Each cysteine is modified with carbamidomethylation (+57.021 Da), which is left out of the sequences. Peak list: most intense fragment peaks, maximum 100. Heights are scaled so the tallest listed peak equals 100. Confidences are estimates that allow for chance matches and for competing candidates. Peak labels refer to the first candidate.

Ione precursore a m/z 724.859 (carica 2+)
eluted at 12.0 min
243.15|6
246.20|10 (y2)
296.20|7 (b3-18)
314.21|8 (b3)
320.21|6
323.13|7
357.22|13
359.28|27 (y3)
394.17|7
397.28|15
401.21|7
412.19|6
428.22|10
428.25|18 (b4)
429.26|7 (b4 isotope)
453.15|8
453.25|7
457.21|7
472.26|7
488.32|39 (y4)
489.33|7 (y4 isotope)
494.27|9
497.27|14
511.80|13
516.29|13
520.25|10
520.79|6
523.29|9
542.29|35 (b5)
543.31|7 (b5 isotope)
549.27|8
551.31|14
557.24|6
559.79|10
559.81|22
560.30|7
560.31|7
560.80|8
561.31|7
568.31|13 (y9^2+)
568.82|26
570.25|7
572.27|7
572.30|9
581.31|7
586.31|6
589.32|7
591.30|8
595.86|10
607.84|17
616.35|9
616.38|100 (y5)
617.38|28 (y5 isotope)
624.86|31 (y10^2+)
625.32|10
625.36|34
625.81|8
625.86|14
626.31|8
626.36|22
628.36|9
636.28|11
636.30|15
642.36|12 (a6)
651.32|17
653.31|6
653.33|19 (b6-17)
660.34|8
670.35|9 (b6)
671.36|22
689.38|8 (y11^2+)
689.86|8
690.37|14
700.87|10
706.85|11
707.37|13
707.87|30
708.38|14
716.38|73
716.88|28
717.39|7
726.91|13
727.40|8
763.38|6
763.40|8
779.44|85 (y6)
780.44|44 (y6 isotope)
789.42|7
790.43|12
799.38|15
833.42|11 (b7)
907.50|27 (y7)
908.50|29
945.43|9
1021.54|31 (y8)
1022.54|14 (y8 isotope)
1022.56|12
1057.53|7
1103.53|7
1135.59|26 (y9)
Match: AEINNQYQELAR [almost certain]
PTMs: none
Formula: C61H97N19O22
Theoretical neutral mass: 1447.7056 Da
Explained intensity: 41%
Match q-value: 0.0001
Organism: Saccharomyces cerevisiae
Order taken from the database: A11-R12

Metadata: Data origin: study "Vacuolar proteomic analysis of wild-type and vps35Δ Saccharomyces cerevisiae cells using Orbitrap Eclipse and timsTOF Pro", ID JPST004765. The sample comes from Saccharomyces cerevisiae. Recorded for this sample: strain: BY4741; material: isolated vacuoles; genotype: vps35 deletion; time: stationary phase. The protease used was trypsin. MS2 resolution: low (0.5 m/z tolerance).